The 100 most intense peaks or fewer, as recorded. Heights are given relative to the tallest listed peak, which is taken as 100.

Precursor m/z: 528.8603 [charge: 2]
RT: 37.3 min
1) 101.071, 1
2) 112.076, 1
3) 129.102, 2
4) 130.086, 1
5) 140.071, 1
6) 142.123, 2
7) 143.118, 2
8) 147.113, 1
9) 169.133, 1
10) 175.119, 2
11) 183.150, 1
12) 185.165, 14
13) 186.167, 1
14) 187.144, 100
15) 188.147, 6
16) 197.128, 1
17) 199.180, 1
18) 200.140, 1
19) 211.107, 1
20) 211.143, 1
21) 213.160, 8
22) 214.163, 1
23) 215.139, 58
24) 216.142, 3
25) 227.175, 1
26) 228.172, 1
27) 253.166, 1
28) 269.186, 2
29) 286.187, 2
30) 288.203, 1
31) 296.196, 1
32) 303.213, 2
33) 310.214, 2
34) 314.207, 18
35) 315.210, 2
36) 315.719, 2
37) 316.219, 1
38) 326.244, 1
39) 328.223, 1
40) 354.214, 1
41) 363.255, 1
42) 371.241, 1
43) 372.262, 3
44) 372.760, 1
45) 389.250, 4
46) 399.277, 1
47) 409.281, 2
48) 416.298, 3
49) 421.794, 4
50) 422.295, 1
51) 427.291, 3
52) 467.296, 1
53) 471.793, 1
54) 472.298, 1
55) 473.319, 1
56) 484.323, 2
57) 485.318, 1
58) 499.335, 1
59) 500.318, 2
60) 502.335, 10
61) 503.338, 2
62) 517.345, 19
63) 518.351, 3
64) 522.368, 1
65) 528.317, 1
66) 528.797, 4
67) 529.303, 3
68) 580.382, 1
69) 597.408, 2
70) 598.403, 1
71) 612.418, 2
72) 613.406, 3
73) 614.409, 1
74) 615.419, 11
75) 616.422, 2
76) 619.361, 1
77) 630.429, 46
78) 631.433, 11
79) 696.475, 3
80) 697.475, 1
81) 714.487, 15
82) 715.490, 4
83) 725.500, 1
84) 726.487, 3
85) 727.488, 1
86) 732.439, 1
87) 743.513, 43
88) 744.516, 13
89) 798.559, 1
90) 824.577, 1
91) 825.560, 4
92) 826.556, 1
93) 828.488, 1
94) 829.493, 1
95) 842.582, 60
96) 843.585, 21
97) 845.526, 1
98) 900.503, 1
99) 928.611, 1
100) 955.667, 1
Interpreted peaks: 147.113 [y1]; 303.213 [y2]; 416.298 [y3]; 517.345 [y4]; 630.429 [y5]; 315.719 [y5^2+]; 743.513 [y6]; 372.262 [y6^2+]; 842.582 [y7]; 421.794 [y7^2+]; 955.667 [y8]; 215.139 [b2]; 314.207 [b3]; 427.291 [b4]; 129.102 [y1-H2O]; 130.086 [y1-NH3]; 286.187 [y2-NH3]; 499.335 [y4-H2O]; 500.318 [y4-NH3]; 612.418 [y5-H2O]; 613.406 [y5-NH3]; 725.500 [y6-H2O]; 726.487 [y6-NH3]; 363.255 [y6-H2O^2+]; 824.577 [y7-H2O]; 825.560 [y7-NH3]; 197.128 [b2-H2O]; 296.196 [b3-H2O]; 409.281 [b4-H2O]; 522.368 [b5-H2O]; 187.144 [a2]; 185.165 [int. IV-CO]; 199.180 [int. IL-CO]; 213.160 [int. IV]; 227.175 [int. IL]; 310.214 [int. ILT-H2O]; 326.244 [int. IVI]; 328.223 [int. ILT]; 371.241 [int. TLR]; 484.323 [int. LTLR]; 186.167 [int. IV-CO 13C]; 188.147 [a2 13C]; 214.163 [int. IV 13C]; 216.142 [b2 13C]; 315.210 [b3 13C]; 316.219 [y5^2+ 13C]; 372.760 [y6^2+ 13C]; 422.295 [y7^2+ 13C]; 518.351 [y4 13C]; 614.409 [y5-NH3 13C]; 631.433 [y5 13C]; 727.488 [y6-NH3 13C]; 744.516 [y6 13C]; 826.556 [y7-NH3 13C]; 843.585 [y7 13C]
Top hit: TIVILTLRK
Conf.: very strong
Also possible: none
PTMs: none | Precursor mass error: -0.6 ppm | Explained intensity: 84% | Bond coverage: 8 of 8 | Neutral mass: 1055.706 Da | Stretches of unproven order: none

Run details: Sample conditions: run type: standard. These are HCD spectra. Material: synthetic peptides.